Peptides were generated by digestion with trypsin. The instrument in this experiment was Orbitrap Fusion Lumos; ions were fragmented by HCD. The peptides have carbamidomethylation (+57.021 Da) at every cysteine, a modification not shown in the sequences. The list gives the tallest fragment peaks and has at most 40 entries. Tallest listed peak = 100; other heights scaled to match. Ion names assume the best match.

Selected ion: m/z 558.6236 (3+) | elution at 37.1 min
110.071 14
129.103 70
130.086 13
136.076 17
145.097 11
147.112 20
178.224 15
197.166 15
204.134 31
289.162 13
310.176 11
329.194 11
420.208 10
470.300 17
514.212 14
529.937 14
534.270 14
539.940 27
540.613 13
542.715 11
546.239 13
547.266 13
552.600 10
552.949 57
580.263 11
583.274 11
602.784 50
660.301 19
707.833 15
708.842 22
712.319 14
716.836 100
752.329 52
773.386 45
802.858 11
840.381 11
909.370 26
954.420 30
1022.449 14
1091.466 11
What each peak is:
- 147.112: y1
- 204.134: y2
- 420.208: y4
- 583.274: y5
- 712.319: y6
- 840.381: y7
- 954.420: y8
- 1091.466: y9
- 546.239: y9^2
- 602.784: y10^2
- 660.301: y11^2
- 716.836: y12^2
- 773.386: y13^2
- 470.300: b4
- 129.103: y1-H2O
- 130.086: y1-NH3
- 707.833: y12-H2O^2
- 552.949: precursor-NH3^3
- 110.071: immonium H
- 136.076: immonium Y
Possible sequences:
#1 KIIDLHNQEYSEGK 99%
Elemental formula: C73H116N20O25
Error: +4.1 ppm
Intensity explained: 63%
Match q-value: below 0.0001
Observed mass: 1672.849 Da